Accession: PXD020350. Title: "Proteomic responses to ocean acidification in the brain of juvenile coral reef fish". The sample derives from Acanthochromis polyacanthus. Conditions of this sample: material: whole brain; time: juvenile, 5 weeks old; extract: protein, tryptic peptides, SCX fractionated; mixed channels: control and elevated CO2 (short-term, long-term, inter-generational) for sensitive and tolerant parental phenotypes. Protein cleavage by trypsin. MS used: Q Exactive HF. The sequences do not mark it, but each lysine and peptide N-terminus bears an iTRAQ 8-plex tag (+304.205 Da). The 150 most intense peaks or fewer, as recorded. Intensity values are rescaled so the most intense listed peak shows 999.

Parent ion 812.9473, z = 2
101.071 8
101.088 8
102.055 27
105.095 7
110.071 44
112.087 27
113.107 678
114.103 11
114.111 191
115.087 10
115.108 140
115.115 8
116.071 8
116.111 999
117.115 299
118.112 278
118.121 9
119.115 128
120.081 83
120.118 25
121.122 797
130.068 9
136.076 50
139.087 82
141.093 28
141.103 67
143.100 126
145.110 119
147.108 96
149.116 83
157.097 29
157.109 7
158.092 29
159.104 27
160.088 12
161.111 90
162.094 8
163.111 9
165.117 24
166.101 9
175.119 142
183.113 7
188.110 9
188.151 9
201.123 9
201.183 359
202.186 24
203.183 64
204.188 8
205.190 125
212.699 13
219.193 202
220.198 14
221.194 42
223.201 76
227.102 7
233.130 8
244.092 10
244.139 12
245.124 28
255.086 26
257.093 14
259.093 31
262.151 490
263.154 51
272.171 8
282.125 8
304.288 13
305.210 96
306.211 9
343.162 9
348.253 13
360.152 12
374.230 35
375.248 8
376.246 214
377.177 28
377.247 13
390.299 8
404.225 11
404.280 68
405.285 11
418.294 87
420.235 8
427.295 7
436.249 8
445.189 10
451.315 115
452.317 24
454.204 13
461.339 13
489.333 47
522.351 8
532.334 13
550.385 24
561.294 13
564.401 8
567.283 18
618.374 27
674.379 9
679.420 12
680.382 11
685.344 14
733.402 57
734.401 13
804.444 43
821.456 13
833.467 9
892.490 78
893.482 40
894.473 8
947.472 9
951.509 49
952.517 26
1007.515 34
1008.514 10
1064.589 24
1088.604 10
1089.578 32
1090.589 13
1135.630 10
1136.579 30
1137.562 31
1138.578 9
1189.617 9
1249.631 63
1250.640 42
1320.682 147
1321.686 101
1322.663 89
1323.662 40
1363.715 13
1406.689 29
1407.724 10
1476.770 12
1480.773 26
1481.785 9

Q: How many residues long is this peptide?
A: Residues: 12.

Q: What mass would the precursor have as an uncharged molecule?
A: The expression (m/z − 1.00728) × 2 evaluates to 1623.880 Da.

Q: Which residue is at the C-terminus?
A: The residue is arginine (R).

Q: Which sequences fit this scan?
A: ALEDAFLAIDSR
Conf.: 99%
Not ruled out: none found

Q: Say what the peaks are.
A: [(175.119, "y1+"), (262.151, "y2+"), (377.177, "y3+"), (561.294, "y5+"), (674.379, "y6+"), (821.456, "y7+"), (892.490, "y8+"), (1007.515, "y9+"), (1249.631, "y11+"), (376.246, "b1+"), (489.333, "b2+"), (618.374, "b3+"), (733.402, "b4+"), (804.444, "b5+"), (951.509, "b6+"), (1064.589, "b7+"), (1135.630, "b8+"), (1363.715, "b10+"), (157.109, "y1-H2O+"), (158.092, "y1-NH3+"), (244.139, "y2-H2O+"), (245.124, "y2-NH3+"), (360.152, "y3-NH3+"), (348.253, "a1+"), (461.339, "a2+"), (102.055, "E immonium"), (112.087, "R-NH3 immonium"), (305.210, "cleaved tag"), (113.107, "reporter ion"), (114.103, "reporter ion"), (114.111, "reporter ion"), (115.108, "reporter ion"), (115.115, "reporter ion"), (116.111, "reporter ion"), (117.115, "reporter ion"), (118.112, "reporter ion"), (118.121, "reporter ion"), (119.115, "reporter ion"), (120.118, "reporter ion"), (121.122, "reporter ion"), (263.154, "y2+ M+1"), (306.211, "cleaved tag M+1"), (377.247, "b1+ M+1"), (734.401, "b4+ M+1"), (952.517, "b6+ M+1"), (1008.514, "y9+ M+1"), (1250.640, "y11+ M+1")]